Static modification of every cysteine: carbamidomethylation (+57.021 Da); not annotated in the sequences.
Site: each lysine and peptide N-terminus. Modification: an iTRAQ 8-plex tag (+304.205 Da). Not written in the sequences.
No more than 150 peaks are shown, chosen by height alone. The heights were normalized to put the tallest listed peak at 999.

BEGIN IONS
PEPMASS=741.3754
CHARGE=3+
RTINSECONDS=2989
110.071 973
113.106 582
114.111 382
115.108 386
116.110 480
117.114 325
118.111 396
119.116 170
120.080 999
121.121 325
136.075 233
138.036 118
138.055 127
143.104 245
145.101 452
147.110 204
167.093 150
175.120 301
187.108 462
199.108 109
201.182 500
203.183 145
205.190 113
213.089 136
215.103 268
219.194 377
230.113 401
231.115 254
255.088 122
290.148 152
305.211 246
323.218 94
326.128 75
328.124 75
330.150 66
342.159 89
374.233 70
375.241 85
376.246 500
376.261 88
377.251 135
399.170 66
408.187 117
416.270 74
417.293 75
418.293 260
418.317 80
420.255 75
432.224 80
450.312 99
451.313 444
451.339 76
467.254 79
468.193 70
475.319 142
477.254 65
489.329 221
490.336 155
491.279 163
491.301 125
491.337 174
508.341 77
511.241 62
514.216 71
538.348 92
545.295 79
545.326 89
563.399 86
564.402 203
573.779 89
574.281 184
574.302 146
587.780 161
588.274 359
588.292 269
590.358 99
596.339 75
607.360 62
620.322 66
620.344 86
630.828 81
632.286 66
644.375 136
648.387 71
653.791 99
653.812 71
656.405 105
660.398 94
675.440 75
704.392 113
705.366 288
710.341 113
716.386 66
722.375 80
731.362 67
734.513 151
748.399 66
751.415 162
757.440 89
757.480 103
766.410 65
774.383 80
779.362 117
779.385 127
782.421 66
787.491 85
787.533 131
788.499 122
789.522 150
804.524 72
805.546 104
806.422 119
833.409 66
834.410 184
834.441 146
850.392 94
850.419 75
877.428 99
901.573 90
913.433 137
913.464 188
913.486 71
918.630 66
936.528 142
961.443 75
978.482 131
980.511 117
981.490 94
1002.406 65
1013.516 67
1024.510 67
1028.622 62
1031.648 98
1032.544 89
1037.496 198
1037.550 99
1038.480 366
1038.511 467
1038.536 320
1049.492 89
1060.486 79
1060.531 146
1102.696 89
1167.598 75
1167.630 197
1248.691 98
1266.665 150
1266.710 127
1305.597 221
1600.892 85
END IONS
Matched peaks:
113.106: reporter ion
114.111: reporter ion
115.108: reporter ion
116.110: reporter ion
117.114: reporter ion
118.111: reporter ion
119.116: reporter ion
121.121: reporter ion
175.120: y1
290.148: y2
596.339: b3
766.410: b5-H2O
779.362: y6
850.392: y7
913.464: b6
961.443: y8-NH3
978.482: y8
1049.492: y9
1060.531: b7
Putative peptide: SGFTSEFLAQAFQVDDR (60%); or anything else (40%)
Observed mass: 2221.104 Da

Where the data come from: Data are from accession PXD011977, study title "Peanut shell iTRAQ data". Species sampled: Arachis hypogaea. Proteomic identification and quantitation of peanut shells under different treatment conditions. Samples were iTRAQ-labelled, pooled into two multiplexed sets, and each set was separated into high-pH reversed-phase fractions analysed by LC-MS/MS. The sample: run type: fraction series; material: shell; extract: high-pH reversed-phase peptide fraction; itraq channels: mixed treatment conditions. Proteins were cut into peptides with trypsin. Spectra were acquired on TripleTOF 5600.